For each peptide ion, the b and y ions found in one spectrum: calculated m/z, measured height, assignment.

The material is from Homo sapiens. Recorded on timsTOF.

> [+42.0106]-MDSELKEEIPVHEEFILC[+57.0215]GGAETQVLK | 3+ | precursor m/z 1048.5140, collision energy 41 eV
359.265	46	y3
725.848	79	b12++
746.339	55	b6
902.494	31	y9
1004.424	43	b8
1041.509	39	b17++
1062.525	50	y10
1117.508	24	b9
1150.035	100	b19++
1175.609	34	y11
1442.673	28	b25++

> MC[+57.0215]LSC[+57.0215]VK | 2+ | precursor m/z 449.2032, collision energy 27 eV
246.181	24	y2
292.078	25	b2
405.162	20	b3
406.212	53	y3
493.244	100	y4
606.328	81	y5
652.225	17	b5
766.359	82	y6

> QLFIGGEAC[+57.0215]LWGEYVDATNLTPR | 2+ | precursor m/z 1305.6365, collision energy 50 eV
272.172	80	y2
373.219	70	y3
600.346	77	y5
745.388	30	b7
772.431	51	y7
986.527	59	y9
1275.619	100	b11
1335.654	39	y12
1634.817	57	y14

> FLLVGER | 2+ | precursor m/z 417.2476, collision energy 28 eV
261.160	21	b2
361.183	67	y3
374.244	27	b3
460.251	92	y4
573.336	100	y5
686.420	29	y6

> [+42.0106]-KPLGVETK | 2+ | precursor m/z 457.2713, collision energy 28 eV
248.160	73	y2
268.166	58	b2
438.271	20	b4
476.271	62	y4
646.377	100	y6
666.382	36	b6
743.430	9	y7
767.430	13	b7

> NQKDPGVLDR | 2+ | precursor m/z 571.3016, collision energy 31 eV
243.109	38	b2
371.204	17	b3
403.230	21	y3
486.231	91	b4
502.298	14	y4
559.320	11	y5
583.283	6	b5
640.305	24	b6
656.373	100	y6
739.373	15	b7
771.400	49	y7
899.495	26	y8

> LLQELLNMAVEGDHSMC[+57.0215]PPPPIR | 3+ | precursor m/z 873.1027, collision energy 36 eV
288.203	45	y2
355.234	29	b3
482.309	26	y4
484.277	37	b4
579.361	33	y5
597.361	28	b5
653.805	51	y11++
676.414	42	y6
710.445	23	b6
746.837	61	y13++
796.371	39	y14++
824.488	27	b7
831.890	69	y15++
836.445	31	y7
897.410	63	y16++
954.432	30	y17++
955.528	25	b8
967.485	21	y8
971.447	44	b17++
1010.974	44	y18++
1026.565	54	b9
1067.516	51	y19++
1068.500	49	b19++
1132.037	100	y20++
1191.576	25	y10
1196.066	29	y21++